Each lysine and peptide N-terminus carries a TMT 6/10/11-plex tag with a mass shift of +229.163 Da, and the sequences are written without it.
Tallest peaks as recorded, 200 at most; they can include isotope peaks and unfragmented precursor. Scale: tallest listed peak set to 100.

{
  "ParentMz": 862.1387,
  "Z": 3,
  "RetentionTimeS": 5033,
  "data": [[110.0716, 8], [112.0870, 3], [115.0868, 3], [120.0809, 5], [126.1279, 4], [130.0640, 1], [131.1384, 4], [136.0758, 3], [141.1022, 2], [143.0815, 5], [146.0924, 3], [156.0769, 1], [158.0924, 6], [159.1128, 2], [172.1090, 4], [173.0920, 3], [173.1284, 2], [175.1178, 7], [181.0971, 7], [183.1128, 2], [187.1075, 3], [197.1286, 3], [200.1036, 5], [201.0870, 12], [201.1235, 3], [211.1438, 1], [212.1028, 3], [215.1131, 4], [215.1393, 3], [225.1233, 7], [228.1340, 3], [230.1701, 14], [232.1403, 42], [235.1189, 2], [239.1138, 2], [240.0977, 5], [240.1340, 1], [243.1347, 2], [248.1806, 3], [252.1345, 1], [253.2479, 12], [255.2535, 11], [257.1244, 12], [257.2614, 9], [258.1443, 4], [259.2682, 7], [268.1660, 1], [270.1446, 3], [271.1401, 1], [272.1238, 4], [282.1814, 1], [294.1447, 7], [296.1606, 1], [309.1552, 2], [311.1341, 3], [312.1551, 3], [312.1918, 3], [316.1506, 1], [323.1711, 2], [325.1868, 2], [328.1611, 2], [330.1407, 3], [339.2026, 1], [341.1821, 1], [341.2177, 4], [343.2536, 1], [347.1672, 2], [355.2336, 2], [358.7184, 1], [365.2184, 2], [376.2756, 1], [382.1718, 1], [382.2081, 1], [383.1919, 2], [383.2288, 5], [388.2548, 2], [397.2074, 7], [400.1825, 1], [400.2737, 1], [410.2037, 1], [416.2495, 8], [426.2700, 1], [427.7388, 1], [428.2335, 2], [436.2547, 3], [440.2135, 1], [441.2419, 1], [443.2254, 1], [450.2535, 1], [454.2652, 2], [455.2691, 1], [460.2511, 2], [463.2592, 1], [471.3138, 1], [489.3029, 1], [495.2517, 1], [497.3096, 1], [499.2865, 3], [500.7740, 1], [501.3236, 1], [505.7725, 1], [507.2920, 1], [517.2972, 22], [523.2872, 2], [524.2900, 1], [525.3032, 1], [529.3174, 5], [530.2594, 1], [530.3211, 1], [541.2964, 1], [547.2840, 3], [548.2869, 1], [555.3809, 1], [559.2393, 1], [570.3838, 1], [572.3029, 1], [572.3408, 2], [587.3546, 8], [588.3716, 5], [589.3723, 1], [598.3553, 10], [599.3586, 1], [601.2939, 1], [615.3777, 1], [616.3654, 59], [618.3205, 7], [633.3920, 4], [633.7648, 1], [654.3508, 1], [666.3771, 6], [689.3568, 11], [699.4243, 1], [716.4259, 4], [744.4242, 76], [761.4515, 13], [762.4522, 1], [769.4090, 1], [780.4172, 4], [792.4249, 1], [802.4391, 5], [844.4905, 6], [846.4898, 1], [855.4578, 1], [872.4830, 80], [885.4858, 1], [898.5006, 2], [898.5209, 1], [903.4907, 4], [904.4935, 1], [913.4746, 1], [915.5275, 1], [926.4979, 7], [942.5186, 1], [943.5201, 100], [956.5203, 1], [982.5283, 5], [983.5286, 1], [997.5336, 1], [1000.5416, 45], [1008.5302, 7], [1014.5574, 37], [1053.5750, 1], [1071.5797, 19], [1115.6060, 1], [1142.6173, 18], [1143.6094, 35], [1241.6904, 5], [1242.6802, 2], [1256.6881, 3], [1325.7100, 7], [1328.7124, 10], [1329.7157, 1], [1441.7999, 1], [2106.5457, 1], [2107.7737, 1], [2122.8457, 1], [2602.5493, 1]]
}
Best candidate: WTVQQAAELSVAAPTIAASLDGR (0.99)
Modifications: only the fixed ones | Matched intensity: 78% | From protein: 6-phosphogluconate dehydrogenase, decarboxylating (KIW84_070766, A0A9D4VGJ8) | Precursor neutral mass: 2583.394 Da | Order taken from the database: none
Ion assignments: 943.52 = b6; 872.48 = b5; 744.42 = b4; 616.37 = b3; 1000.54 = y10; 232.14 = y2; 1014.56 = b7; 1143.61 = b8; 517.30 = b2; 1071.58 = y11; 1142.62 = y12; 230.17 = cleaved tag; 257.12 = internal-QQ; 201.09 = internal-AE; 689.36 = y7; 1328.71 = y14; 598.36 = b3-H2O; 416.25 = b1; 175.12 = y1; 618.32 = y6; 926.50 = b6-NH3; 225.12 = internal-EL-H2O; 1325.71 = b10-H2O; 844.49 = a5; 158.09 = y1-NH3; 200.10 = internal-QA; 143.08 = internal-AA; 588.37 = a3; 383.23 = internal-APTI; 802.44 = y8; 982.53 = y10-H2O; 1241.69 = y13; 126.13 = tag reporter; 215.11 = y2-NH3; 903.49 = y9; 716.43 = a4; 258.14 = internal-SVA; 131.14 = tag reporter; 172.11 = internal-QA-CO; 272.12 = internal-AAE; 312.19 = internal-PTI; 201.12 = internal-TV; 547.28 = y5; 112.09 = imm(R-NH3); 499.29 = b2-H2O; 330.14 = y3-NH3; 215.14 = internal-TI; 187.11 = internal-SV; 197.13 = internal-TI-H2O; 270.14 = internal-APT; 228.13 = internal-VQ; 1256.69 = b9; 115.09 = internal-AA-CO; 173.09 = internal-AE-CO; 454.27 = internal-PTIAA; 159.11 = internal-SV-CO; 347.17 = y3; 173.13 = internal-TV-CO; 460.25 = y4; 243.13 = internal-EL; 388.25 = a1; 183.11 = internal-TV-H2O; 328.16 = internal-QQA; 339.20 = internal-VAAP; 341.18 = internal-AAPT; 400.18 = internal-QAAE; 271.14 = internal-QAA; 240.13 = internal-AAP; 252.13 = internal-APT-H2O; 1441.80 = y15; 1115.61 = a8; 316.15 = internal-SLD; 855.46 = b5-NH3; 915.53 = a6; 443.23 = y4-NH3; 489.30 = a2; 997.53 = b7-NH3; 500.77 = y10 2+; 885.49 = y9-H2O; 1053.58 = y11-H2O; 601.29 = y6-NH3; 530.26 = y5-NH3; 541.30 = internal-PTIAAS; 983.53 = y10-H2O isotope; 589.37 = a3 isotope; 599.36 = b3-H2O isotope; 904.49 = y9 isotope; 1329.72 = y14 isotope; 455.27 = internal-PTIAA isotope; 548.29 = y5 isotope

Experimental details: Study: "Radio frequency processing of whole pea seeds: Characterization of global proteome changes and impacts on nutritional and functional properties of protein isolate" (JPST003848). The sample under study is from Lathyrus oleraceus subsp. oleraceus. Sample details: material: seed protein isolate. Digestion was done with trypsin. The measurements were made on Q Exactive.